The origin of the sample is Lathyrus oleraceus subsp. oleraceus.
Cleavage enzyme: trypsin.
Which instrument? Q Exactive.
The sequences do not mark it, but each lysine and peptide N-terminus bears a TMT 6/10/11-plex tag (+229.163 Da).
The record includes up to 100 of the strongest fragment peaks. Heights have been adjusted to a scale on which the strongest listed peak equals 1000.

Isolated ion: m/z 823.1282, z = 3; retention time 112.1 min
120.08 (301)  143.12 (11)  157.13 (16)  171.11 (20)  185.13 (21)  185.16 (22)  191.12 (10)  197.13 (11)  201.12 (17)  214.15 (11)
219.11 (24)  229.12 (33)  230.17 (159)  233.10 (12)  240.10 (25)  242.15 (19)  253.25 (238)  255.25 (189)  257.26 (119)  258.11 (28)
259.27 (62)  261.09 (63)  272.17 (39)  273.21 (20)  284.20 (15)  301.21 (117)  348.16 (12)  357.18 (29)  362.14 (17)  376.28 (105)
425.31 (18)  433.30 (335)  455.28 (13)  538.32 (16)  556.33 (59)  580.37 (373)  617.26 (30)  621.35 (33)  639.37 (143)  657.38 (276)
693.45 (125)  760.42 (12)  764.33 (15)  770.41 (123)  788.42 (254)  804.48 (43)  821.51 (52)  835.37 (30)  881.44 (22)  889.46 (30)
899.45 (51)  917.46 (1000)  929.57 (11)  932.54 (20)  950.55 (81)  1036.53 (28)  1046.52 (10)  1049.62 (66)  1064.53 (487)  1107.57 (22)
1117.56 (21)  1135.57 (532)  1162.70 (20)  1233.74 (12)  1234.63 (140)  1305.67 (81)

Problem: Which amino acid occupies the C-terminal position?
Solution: Lysine, symbol K.

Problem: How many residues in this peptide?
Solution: It contains 19 residues.

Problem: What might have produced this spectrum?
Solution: APGTTMEFAVAIVEQLFGK
Confidence: 99%

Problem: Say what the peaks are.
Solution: 376.28 y1; 433.30 y2; 580.37 y3; 693.45 y4; 821.51 y5; 950.55 y6; 1049.62 y7; 1162.70 y8; 1233.74 y9; 301.21 b1; 455.28 b3; 556.33 b4; 657.38 b5; 788.42 b6; 917.46 b7; 1064.53 b8; 1135.57 b9; 1234.63 b10; 1305.67 b11; 804.48 y5-NH3; 932.54 y6-H2O; 538.32 b4-H2O; 639.37 b5-H2O; 770.41 b6-H2O; 899.45 b7-H2O; 1046.52 b8-H2O; 1117.56 b9-H2O; 273.21 a1; 760.42 a6; 889.46 a7; 1036.53 a8; 1107.57 a9; 143.12 int AV-CO; 157.13 int AI-CO; 171.11 int AV; 185.13 int AI; 191.12 int FA-CO; 201.12 int VE-CO; 214.15 int QL-CO; 219.11 int FA; 229.12 int VE; 233.10 int TM; 240.10 int EQ-H2O; 242.15 int QL; 258.11 int EQ; 261.09 int ME; 284.20 int VAI; 348.16 int EFA; 357.18 int VEQ; 362.14 int TME; 617.26 int PGTTME; 120.08 immonium F; 230.17 cleaved tag

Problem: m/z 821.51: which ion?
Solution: The ion y5 accounts for m/z 821.51: the last 5 residues (QLFGK), charge 1+.

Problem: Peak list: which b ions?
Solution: b1, b3, b4, b5, b6, b7, b8, b9, b10 and b11.

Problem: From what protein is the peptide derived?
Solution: Protein DJ-1 B (KIW84_056706, A0A9D4X3Y5, Pisum sativum), residues 200 to 218.